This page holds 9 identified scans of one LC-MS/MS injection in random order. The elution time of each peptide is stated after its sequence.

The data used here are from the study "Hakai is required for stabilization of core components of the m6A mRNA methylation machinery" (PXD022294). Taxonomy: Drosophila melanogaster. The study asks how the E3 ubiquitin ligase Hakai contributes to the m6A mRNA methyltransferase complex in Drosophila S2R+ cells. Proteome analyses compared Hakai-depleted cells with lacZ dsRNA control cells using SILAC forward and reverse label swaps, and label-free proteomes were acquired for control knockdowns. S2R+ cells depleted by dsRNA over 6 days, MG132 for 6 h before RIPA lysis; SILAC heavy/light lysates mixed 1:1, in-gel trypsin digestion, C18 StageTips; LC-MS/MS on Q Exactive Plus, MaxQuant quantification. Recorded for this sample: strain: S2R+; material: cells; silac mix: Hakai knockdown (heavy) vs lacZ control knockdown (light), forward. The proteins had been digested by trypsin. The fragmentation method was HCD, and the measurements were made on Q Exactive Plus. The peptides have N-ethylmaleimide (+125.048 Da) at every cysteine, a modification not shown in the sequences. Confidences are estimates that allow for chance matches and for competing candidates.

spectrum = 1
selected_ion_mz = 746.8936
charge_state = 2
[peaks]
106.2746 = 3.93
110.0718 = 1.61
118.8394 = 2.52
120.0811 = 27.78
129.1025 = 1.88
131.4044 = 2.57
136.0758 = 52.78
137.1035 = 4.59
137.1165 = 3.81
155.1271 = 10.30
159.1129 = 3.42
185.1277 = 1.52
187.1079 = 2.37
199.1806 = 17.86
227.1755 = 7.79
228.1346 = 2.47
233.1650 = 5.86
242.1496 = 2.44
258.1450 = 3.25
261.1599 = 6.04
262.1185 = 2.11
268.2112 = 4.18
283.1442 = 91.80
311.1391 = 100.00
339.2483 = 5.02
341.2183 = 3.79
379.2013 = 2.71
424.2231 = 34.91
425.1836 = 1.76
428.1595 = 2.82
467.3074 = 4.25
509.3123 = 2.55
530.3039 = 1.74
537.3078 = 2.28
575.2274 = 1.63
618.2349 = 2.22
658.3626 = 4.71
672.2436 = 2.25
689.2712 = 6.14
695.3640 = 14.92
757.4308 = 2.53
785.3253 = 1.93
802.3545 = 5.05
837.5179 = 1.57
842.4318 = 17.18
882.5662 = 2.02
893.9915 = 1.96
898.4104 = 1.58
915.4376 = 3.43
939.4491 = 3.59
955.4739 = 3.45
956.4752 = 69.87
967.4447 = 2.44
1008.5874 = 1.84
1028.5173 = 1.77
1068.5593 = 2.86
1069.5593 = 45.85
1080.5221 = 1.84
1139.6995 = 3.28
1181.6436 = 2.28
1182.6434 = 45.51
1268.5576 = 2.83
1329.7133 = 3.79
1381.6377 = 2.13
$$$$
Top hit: YFLINFCQAIK[+8.0142], 99%
Ions assigned: 311.1391: b2; 283.1442: a2; 956.4752: y7; 136.0758: Imm-Y; 1069.5593: y8; 1182.6434: y9; 424.2231: b3; 120.0811: Imm-F; 199.1806: internal-LI-CO; 842.4318: y6; 695.3640: y5; 155.1271: y1; 227.1755: internal-LI; 261.1599: internal-FL; 233.1650: internal-FL-CO; 339.2483: y3; 467.3074: y4; 268.2112: y2; 137.1165: y1-H2O; 341.2183: internal-LIN; 1329.7133: y10; 939.4491: y7-NH3; 428.1595: internal-CQA; 509.3123: a4; 228.1346: internal-IN; 537.3078: b4; 618.2349: internal-NFCQ; 262.1185: internal-NF; 575.2274: internal-FCQA; 185.1277: internal-AI
RT: 151.5 min

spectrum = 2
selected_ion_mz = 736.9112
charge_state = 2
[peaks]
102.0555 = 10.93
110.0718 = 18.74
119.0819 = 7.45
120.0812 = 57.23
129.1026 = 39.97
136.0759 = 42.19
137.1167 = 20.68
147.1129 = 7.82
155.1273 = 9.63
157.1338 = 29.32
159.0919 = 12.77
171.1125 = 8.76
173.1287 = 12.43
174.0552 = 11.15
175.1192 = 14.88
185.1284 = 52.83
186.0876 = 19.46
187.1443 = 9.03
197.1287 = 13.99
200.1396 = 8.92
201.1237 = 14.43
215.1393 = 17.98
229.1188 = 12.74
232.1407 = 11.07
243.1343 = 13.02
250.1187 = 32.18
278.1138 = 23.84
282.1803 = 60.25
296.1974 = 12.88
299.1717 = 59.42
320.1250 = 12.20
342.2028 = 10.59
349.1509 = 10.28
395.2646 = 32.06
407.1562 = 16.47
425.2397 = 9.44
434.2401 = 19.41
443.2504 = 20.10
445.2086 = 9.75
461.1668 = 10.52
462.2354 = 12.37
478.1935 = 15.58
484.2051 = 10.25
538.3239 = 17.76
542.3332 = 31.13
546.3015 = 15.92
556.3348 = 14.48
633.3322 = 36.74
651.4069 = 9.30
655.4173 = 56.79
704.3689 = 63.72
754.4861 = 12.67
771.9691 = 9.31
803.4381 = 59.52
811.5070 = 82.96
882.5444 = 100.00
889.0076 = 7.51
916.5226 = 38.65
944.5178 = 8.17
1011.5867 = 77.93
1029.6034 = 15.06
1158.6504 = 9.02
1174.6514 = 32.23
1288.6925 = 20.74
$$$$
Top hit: IANYEAGVLFLPR[+10.0083], 99%
Ions assigned: 882.5444: y8; 811.5070: y7; 1011.5867: y9; 282.1803: y2; 299.1717: b3; 120.0812: Imm-F; 655.4173: y5; 185.1284: b2; 136.0759: Imm-Y; 1174.6514: y10; 250.1187: internal-NY-CO; 395.2646: y3; 542.3332: y4; 157.1338: a2; 278.1138: internal-NY; 1288.6925: b12; 186.0876: internal-AN; 434.2401: a4; 407.1562: internal-NYE; 478.1935: internal-ANYE; 754.4861: y6; 462.2354: b4; 102.0555: Imm-E; 349.1509: internal-ANY; 445.2086: b4-NH3
RT: 122.8 min

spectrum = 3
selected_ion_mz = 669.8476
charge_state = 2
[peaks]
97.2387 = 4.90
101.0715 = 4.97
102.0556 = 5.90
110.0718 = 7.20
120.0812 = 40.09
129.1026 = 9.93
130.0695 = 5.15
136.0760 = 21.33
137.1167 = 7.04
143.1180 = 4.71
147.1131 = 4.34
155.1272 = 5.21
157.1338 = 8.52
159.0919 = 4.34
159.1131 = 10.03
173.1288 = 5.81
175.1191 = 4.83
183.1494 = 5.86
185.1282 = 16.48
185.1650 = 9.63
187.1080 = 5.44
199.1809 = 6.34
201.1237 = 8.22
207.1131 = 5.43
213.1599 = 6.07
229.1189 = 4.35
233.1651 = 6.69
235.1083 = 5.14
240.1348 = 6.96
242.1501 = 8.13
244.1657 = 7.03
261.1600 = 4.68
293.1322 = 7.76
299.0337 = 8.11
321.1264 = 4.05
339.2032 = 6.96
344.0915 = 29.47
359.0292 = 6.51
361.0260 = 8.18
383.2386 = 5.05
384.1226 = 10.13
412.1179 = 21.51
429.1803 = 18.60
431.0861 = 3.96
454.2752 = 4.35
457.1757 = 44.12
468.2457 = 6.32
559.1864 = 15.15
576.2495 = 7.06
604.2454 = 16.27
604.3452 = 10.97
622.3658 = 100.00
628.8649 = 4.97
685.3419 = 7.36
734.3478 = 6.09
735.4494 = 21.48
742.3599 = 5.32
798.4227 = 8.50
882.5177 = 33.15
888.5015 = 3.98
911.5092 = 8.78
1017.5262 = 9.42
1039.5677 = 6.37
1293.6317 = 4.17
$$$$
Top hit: CDIFIPAAVEK[+8.0142], 99%
Ions assigned: 622.3658: y6; 457.1757: b3; 120.0812: Imm-F; 882.5177: y8; 344.0915: b2; 735.4494: y7; 429.1803: a3; 604.2454: b4; 201.1237: internal-DI-CO; 242.1501: internal-AAV; 576.2495: a4; 137.1167: y1-H2O; 339.2032: internal-PAAV; 240.1348: internal-PAA; 233.1651: internal-IF-CO; 468.2457: internal-PAAVE; 102.0556: Imm-E; 155.1272: y1; 383.2386: y3; 261.1600: internal-IF; 454.2752: y4; 229.1189: internal-DI
RT: 143.7 min

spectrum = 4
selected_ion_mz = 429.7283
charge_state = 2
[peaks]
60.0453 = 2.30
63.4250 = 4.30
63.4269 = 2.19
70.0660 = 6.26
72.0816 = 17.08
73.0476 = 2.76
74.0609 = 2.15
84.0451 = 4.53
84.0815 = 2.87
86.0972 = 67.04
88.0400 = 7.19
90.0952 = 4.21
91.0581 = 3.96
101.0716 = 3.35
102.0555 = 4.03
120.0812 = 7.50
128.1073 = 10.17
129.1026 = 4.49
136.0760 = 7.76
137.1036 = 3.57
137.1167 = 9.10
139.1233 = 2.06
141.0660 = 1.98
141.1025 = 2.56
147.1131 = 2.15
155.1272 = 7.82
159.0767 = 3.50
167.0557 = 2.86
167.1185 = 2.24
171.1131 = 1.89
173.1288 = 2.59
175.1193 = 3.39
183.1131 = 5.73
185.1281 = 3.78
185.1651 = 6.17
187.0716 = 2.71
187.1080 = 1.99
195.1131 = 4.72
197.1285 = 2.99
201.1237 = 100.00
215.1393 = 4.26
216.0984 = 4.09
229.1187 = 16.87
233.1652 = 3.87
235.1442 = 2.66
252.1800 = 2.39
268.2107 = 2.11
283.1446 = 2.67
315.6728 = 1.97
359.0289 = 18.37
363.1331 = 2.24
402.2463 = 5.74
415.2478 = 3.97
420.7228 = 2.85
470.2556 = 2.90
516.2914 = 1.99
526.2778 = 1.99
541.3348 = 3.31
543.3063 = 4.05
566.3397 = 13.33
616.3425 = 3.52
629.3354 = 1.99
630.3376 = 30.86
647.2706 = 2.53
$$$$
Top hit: DLSQM[+15.9949]IK[+8.0142], 99%
Ions assigned: 201.1237: a2; 86.0972: Imm-L/I; 630.3376: y5; 229.1187: b2; 566.3397: y5-CH4SO; 137.1167: y1-H2O; 155.1272: y1; 88.0400: a1; 84.0451: Imm-Q-NH3; 216.0984: internal-SQ; 543.3063: y4; 415.2478: y3; 101.0716: Imm-Q; 420.7228: prec-H2O^2; 60.0453: Imm-S; 363.1331: internal-SQM[+15.9949]; 268.2107: y2; 526.2778: y4-NH3; 315.6728: y5^2
RT: 36.0 min

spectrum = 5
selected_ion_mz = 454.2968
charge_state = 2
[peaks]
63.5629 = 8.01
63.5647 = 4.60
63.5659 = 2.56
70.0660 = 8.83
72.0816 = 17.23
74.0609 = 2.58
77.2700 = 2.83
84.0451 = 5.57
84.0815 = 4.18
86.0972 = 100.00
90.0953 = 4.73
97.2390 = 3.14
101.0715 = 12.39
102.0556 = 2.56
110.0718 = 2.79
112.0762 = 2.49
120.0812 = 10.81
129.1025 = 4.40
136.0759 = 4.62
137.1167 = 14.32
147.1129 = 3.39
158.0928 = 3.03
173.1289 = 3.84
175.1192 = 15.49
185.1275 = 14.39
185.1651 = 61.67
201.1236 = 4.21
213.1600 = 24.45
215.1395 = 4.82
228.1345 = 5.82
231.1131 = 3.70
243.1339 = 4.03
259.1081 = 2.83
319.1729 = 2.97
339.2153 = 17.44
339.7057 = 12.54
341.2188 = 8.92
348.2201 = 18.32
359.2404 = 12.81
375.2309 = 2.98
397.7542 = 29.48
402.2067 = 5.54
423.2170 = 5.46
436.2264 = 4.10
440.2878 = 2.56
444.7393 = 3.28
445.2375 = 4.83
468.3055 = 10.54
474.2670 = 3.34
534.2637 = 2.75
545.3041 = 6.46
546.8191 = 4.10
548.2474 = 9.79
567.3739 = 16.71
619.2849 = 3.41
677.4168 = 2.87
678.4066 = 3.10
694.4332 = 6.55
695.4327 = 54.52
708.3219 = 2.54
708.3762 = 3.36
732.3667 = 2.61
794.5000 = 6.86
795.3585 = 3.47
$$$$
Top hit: IVQVFK[+8.0142]R[+10.0083], 98%
Ions assigned: 86.0972: Imm-L/I; 185.1651: a2; 695.4327: y5; 397.7542: y6^2; 213.1600: b2; 348.2201: y5^2; 72.0816: Imm-V; 567.3739: y4; 185.1275: y1; 339.7057: y5-NH3^2; 101.0715: Imm-Q; 120.0812: Imm-F; 468.3055: y3; 341.2188: b3; 794.5000: y6; 228.1345: internal-VQ; 84.0451: Imm-Q-NH3; 678.4066: y5-NH3; 440.2878: b4
RT: 36.0 min

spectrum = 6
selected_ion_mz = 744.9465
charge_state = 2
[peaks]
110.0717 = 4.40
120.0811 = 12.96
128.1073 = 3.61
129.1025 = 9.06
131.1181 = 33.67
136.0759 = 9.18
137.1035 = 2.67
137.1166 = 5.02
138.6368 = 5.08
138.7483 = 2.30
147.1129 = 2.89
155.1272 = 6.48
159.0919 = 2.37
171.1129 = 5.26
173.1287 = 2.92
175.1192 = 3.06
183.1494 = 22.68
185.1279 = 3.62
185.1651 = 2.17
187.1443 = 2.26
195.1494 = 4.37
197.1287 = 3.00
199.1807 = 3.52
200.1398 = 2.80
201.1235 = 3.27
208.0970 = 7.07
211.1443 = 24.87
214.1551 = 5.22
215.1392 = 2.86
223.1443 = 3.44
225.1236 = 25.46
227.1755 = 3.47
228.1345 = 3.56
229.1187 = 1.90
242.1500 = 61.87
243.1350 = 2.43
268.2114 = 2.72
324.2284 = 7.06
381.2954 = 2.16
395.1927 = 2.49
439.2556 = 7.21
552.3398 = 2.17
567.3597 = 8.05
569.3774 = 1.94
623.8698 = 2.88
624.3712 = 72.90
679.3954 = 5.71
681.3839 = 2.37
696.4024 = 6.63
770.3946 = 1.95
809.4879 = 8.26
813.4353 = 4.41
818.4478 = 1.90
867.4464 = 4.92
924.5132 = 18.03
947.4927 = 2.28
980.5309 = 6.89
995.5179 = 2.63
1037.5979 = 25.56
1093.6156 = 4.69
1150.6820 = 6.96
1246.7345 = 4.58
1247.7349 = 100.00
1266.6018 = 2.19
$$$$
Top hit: IQPLLDLEGELLK[+8.0142], 99%
Ions assigned: 1247.7349: y11; 624.3712: y11^2; 242.1500: b2; 1037.5979: y9; 225.1236: b2-NH3; 211.1443: internal-PL; 183.1494: internal-PL-CO; 924.5132: y8; 809.4879: y7; 567.3597: y5; 439.2556: internal-PLLD; 324.2284: internal-PLL; 1150.6820: y10; 696.4024: y6; 155.1272: y1; 679.3954: y12-H2O^2; 214.1551: a2; 137.1166: y1-H2O; 199.1807: internal-LL-CO; 227.1755: internal-LL; 201.1235: internal-LD-CO; 215.1392: internal-LE-CO; 268.2114: y2; 243.1350: internal-LE; 681.3839: internal-PLLDLE; 552.3398: internal-PLLDL; 381.2954: y3; 229.1187: internal-LD
RT: 150.7 min

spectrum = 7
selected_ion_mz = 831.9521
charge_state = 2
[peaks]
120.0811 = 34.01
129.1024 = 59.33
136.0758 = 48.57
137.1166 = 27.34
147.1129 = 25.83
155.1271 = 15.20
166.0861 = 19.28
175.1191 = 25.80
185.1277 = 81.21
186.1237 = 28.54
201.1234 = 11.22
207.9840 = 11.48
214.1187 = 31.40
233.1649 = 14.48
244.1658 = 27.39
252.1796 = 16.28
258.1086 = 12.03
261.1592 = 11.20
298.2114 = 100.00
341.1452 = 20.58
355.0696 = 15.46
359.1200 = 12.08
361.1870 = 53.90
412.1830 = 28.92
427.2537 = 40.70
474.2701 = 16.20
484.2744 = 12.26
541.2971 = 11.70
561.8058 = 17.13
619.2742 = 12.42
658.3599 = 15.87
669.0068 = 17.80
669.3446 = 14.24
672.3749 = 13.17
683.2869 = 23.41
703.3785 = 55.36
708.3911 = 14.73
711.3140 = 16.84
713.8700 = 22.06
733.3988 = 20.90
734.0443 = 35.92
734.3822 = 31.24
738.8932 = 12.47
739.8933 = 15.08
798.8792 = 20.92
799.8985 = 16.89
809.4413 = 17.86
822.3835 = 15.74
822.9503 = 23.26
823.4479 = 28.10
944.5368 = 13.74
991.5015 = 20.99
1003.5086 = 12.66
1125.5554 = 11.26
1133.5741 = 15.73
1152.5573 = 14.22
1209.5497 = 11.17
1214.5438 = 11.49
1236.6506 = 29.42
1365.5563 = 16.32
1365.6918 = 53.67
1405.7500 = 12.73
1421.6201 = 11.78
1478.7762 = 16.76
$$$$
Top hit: IALNEITAER[+10.0083]DELR[+10.0083], 99%
Ions assigned: 298.2114: b3; 185.1277: b2; 1365.6918: b12; 427.2537: y3; 1236.6506: b11; 823.4479: prec-NH3^2; 822.9503: prec-H2O^2; 991.5015: y8-H2O; 809.4413: b8-NH3; 561.8058: y9^2; 1478.7762: b13; 739.8933: b13^2; 708.3911: y5; 541.2971: b5
RT: 84.7 min

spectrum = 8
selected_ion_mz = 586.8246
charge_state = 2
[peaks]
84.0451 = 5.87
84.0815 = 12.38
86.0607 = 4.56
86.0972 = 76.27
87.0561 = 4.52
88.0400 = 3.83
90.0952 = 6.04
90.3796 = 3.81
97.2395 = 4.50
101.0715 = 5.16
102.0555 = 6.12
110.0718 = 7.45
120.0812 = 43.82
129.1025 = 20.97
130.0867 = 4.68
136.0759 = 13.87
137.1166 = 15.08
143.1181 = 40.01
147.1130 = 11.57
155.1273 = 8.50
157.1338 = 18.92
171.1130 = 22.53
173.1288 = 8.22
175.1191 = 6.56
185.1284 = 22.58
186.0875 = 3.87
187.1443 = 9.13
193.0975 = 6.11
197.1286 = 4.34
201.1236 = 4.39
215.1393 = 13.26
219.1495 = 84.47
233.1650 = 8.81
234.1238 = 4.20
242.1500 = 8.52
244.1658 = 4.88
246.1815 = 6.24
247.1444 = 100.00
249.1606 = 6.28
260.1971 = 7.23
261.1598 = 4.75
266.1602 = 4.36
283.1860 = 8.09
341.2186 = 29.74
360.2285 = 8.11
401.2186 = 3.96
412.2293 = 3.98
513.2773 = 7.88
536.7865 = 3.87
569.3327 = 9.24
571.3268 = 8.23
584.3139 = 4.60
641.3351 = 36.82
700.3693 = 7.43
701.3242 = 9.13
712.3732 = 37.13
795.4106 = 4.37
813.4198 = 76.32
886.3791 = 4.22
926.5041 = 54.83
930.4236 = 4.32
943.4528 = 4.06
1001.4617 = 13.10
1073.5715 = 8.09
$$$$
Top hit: VFITAGATEQK[+8.0142], 99%
Ions assigned: 247.1444: b2; 219.1495: a2; 813.4198: y8; 86.0972: Imm-L/I; 926.5041: y9; 120.0812: Imm-F; 712.3732: y7; 641.3351: y6; 137.1166: y1-H2O; 215.1393: internal-IT; 187.1443: internal-IT-CO; 233.1650: internal-FI-CO; 155.1273: y1; 571.3268: b6-H2O; 360.2285: b3; 1073.5715: y10; 283.1860: y2; 513.2773: y4; 102.0555: Imm-E; 84.0451: Imm-E-H2O; 101.0715: Imm-Q; 261.1598: internal-FI; 584.3139: y5; 795.4106: y8-H2O; 266.1602: y2-NH3; 197.1286: internal-IT-H2O; 412.2293: y3
RT: 49.7 min

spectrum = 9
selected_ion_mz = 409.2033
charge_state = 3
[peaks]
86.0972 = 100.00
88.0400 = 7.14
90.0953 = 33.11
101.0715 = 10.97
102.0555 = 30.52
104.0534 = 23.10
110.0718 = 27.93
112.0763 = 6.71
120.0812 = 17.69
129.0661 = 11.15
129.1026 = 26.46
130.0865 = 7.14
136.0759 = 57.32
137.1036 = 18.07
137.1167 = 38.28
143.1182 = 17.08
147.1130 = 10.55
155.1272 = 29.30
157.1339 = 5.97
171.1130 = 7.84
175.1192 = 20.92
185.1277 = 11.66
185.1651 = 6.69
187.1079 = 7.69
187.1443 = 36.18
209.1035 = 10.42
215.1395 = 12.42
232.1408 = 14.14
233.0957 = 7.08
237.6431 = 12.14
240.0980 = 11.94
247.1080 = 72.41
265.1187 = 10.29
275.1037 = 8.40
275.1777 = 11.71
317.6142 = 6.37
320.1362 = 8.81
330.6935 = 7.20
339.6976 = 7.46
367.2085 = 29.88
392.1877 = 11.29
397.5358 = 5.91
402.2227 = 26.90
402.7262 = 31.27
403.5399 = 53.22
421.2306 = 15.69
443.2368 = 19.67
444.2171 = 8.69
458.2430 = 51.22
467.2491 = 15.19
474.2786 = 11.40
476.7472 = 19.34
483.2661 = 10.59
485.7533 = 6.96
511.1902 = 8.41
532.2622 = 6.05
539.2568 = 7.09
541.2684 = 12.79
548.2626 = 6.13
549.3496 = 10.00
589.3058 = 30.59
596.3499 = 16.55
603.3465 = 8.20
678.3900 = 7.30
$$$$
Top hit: EYEAHIEQAK[+8.0142], 99%
Ions assigned: 86.0972: Imm-L/I; 136.0759: Imm-Y; 458.2430: y8-H2O^2; 137.1167: y1-H2O; 402.7262: y7^2; 102.0555: a1; 367.2085: y6^2; 155.1272: y1; 110.0718: Imm-H; 596.3499: y5; 467.2491: y8^2; 101.0715: Imm-Q; 483.2661: y4; 265.1187: a2; 275.1037: b2-H2O
RT: 25.1 min